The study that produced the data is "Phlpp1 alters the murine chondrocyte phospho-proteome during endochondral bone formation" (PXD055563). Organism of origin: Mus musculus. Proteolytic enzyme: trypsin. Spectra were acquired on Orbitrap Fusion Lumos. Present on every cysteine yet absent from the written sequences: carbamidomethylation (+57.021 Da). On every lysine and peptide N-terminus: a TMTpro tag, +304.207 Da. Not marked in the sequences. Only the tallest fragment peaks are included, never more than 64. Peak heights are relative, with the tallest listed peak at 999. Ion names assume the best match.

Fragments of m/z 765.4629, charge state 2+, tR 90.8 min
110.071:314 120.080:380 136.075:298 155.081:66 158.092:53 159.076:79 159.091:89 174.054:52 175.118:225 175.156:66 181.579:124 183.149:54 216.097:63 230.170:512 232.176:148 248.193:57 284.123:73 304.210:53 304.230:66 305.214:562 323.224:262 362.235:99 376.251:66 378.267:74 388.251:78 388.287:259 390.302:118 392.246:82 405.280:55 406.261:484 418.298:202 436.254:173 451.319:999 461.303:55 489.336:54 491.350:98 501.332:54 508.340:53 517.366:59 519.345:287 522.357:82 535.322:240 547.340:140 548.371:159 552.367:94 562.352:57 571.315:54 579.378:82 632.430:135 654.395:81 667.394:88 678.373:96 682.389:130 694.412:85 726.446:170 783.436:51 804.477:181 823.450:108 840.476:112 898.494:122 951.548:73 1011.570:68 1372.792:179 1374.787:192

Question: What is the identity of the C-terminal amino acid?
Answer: Residue: lysine (K).

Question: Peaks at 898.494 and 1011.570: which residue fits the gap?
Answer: Measured gap 113.076 versus residue mass 113.084: a match to leucine or isoleucine (L/I).

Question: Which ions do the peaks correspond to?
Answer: 451.319 is y(1)+ +K, 579.378 is y(2)+ +Q, 726.446 is y(3)+ +F, 898.494 is y(5)+ +GD, 1011.570 is y(6)+ +L, 406.261 is b(1)+ +T, 519.345 is b(2)+ +I, 632.430 is b(3)+ +L, 804.477 is b(5)+ +GD, 951.548 is b(6)+ +F, 562.352 is y(2)-NH3+, 501.332 is b(2)-H2O+, 378.267 is a(1)+, 491.350 is a(2)+, 120.080 is F immonium, 305.214 is whole tag

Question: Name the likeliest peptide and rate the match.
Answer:
- TILGDFQK (99%)

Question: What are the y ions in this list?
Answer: y1, y2, y3, y5 and y6.

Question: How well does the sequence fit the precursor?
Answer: That is an error of +0.1 ppm, since the calculated m/z is 765.4628.

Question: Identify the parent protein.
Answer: Synapse-associated protein 1 (Syap1, Q9D5V6), residues 113 to 120.

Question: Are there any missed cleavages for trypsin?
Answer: None present.